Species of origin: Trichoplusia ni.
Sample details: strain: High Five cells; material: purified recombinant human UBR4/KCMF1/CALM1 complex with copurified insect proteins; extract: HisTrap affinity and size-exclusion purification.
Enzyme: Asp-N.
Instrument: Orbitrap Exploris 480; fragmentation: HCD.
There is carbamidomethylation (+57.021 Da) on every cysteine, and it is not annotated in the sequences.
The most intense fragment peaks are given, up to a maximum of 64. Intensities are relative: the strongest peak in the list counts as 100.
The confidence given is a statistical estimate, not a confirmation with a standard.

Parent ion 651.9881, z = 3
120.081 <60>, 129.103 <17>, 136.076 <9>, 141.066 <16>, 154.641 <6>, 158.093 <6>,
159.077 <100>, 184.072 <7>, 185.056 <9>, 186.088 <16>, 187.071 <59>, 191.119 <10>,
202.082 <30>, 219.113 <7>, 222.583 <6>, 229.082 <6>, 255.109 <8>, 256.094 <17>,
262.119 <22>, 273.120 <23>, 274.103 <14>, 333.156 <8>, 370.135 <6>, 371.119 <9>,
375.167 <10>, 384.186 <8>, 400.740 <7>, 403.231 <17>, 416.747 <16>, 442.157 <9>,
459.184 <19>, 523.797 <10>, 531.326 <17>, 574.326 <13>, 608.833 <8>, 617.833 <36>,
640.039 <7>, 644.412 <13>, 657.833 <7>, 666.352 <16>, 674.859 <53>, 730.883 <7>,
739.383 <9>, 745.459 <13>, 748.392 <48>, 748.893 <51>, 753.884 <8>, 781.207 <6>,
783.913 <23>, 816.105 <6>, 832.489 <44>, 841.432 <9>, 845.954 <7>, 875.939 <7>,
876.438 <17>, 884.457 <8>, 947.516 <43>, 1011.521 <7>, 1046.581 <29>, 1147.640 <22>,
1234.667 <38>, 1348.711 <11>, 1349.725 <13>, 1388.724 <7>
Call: DASNAFNSTVDSTLKRVE, probability 99%
Elemental formula: C81H132N24O32
Monoisotopic mass: 1952.9439 Da
Bonds covered: 14 of 17
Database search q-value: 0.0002
Taxon: Trichoplusia ni
Neutral mass: 1952.942 Da
Order not shown by the fragments: D1-A2, R16-E18
Explained peaks: 120.081 is F immonium; 158.093 is int NA-CO; 159.077 is a2; 184.072 is int SN-H2O; 186.088 is int NA; 187.071 is b2; 191.119 is int AF-CO; 202.082 is int SN; 219.113 is int AF; 255.109 is int ASN-H2O; 256.094 is b3-H2O; 262.119 is int FN; 273.120 is int ASN; 274.103 is b3; 333.156 is int NAF; 370.135 is b4-H2O; 371.119 is b4-NH3; 403.231 is y3; 416.747 is y7²⁺; 442.157 is b5-NH3; 459.184 is b5; 523.797 is y9²⁺; 531.326 is y4; 574.326 is y10²⁺; 608.833 is y11-H2O²⁺; 617.833 is y11²⁺; 644.412 is y5; 666.352 is y12-NH3²⁺; 674.859 is y12²⁺; 739.383 is y13-H2O²⁺; 745.459 is y6; 748.392 is y13²⁺; 748.893 is y13²⁺ iso1; 783.913 is y14²⁺; 832.489 is y7; 875.939 is y16-NH3²⁺; 884.457 is y16²⁺; 947.516 is y8; 1046.581 is y9; 1147.640 is y10; 1234.667 is y11; 1348.711 is y12; 1349.725 is y12 iso1